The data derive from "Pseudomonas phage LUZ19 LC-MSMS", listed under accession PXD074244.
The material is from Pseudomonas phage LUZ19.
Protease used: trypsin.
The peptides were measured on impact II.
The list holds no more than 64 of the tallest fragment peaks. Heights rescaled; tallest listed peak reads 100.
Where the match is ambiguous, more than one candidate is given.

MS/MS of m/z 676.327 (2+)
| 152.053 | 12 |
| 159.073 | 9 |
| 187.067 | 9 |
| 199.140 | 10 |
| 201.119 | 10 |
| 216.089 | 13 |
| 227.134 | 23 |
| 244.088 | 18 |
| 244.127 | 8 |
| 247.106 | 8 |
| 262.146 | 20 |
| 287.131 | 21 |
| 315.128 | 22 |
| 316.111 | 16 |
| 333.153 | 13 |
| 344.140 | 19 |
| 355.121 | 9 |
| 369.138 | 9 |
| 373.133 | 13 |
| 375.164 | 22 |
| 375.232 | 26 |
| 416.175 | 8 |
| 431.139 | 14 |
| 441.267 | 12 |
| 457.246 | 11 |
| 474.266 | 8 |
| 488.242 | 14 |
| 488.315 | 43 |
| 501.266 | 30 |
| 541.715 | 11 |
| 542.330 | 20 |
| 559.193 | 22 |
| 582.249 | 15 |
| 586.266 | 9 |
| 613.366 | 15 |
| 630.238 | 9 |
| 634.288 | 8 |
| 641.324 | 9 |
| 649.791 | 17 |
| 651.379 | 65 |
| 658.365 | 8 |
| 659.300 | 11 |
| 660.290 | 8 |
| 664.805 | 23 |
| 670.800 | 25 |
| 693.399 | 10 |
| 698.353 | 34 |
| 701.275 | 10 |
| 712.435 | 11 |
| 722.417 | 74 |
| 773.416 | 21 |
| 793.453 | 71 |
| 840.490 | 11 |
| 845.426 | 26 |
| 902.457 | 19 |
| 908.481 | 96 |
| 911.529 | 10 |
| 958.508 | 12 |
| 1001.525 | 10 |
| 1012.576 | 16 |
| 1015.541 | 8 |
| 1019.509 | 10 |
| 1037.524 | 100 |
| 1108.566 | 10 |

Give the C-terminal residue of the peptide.
That is arginine (R).

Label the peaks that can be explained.
262.146 [y2] | 375.232 [y3] | 488.315 [y4] | 651.379 [y5] | 722.417 [y6] | 793.453 [y7] | 908.481 [y8] | 1037.524 [y9] | 1108.566 [y10] | 244.088 [b3] | 315.128 [b4] | 559.193 [b6] | 630.238 [b7] | 701.275 [b8] | 1019.509 [y9-H2O] | 316.111 [internal-N[+0.9840]AE] | 373.133 [internal-GN[+0.9840]AE] | 431.139 [internal-N[+0.9840]AED]

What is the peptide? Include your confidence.
* AGN[+0.9840]AEDAAYLLSR - 95%